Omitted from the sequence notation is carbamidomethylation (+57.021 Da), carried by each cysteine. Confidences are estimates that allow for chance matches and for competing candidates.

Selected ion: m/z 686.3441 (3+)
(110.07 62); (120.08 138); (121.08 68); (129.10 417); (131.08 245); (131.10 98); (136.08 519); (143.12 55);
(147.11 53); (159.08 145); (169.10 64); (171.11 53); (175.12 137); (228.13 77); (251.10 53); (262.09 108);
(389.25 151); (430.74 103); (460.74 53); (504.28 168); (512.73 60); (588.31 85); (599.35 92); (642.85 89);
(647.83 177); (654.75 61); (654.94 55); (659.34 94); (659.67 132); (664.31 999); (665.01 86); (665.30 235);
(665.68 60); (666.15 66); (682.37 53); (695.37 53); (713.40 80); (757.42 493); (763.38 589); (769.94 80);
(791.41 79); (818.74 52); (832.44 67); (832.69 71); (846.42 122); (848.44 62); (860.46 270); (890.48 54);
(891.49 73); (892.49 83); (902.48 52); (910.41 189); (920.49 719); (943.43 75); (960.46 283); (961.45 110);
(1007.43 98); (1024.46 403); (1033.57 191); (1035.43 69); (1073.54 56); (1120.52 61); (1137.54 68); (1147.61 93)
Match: KIGSNVSAYINM[Oxidation]VCDTLR
Reliability: 99%
Mods: oxidation on M12; Calculated mass: 2056.0081 Da; Share of listed intensity explained: 70%; Source protein: Phragmoplastin DRP1C (DRP1C, Q8LF21); Location: 525-542; Organism: Arabidopsis thaliana; Order taken from the database: K1-V6, S7-A8, T16-L17
Peak identities: 175.12 y1 | 389.25 y3 | 504.28 y4 | 664.31 y5 | 763.38 y6 | 910.41 y7 | 1024.46 y8 | 512.73 y8^2 | 1137.54 y9 | 599.35 b6 | 757.42 b8 | 920.49 b9 | 460.74 b9^2 | 1033.57 b10 | 1147.61 b11 | 647.83 b12^2 | 846.42 y7-CH4SO | 960.46 y8-CH4SO | 1007.43 y8-NH3 | 1073.54 y9-CH4SO | 902.48 b9-H2O | 892.49 a9 | 665.01 parent-CH4SO^3 | 131.08 int(SA-CO) | 143.12 int(IG-CO) | 159.08 int(SA) | 171.11 int(IG) | 228.13 int(IN) | 262.09 int(NM[Oxidation]) | 136.08 imm. Y | 665.30 y5 13C | 961.45 y8-CH4SO 13C

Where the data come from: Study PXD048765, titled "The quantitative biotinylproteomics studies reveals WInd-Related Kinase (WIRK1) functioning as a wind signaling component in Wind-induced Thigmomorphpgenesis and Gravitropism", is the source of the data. organism=Arabidopsis thaliana. Sample conditions: material: aerial parts; treatment: wind 4 m/s for 5 min; genotype: MKK1-TurboID transgenic. Recorded on Orbitrap Fusion Lumos.